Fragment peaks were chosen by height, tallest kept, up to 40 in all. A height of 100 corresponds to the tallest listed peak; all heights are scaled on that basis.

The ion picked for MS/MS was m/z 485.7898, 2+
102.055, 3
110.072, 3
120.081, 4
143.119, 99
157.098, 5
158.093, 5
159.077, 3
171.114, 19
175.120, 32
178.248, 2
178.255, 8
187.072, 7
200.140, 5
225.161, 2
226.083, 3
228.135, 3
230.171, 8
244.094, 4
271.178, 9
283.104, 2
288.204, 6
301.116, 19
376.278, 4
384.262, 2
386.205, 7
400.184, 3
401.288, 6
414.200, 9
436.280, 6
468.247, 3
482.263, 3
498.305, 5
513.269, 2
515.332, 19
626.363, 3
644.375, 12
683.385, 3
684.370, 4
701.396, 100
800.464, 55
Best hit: GIVGENLLR
Confidence: confident
Molecular formula: C42H75N13O13 | Monoisotopic mass: 969.5607 Da | Error: +4.4 ppm | Intensity explained: 89% | Bond coverage: 7 of 8 | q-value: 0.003
Ions assigned:
mz,ion
102.055,immonium E
143.119,a2
157.098,internal VG
158.093,y1-NH3
159.077,internal GE-CO
171.114,b2
175.120,y1
187.072,internal GE
200.140,internal NL-CO
226.083,internal EN-H2O
228.135,internal NL
244.094,internal EN
271.178,y2-NH3
283.104,internal GEN-H2O
288.204,y2
301.116,internal GEN
384.262,y3-NH3
400.184,internal VGEN
401.288,y3
414.200,internal GENL
498.305,y4-NH3
515.332,y4
626.363,y5-H2O
644.375,y5
684.370,y6-NH3
701.396,y6
800.464,y7

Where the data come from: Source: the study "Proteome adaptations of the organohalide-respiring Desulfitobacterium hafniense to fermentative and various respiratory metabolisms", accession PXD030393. Sample: Desulfitobacterium hafniense DCB-2. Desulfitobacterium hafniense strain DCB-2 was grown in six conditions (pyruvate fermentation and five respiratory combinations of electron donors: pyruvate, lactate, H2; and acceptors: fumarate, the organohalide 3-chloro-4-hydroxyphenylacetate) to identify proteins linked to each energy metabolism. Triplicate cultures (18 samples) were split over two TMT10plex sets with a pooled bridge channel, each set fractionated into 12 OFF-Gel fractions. Recorded for this sample: strain: DCB-2; material: cells; extract: OFF-Gel peptide fraction; fraction: 04. Protease for the digest: trypsin. The peptide ions were fragmented by HCD; the mass spectrometer was Orbitrap Fusion Lumos.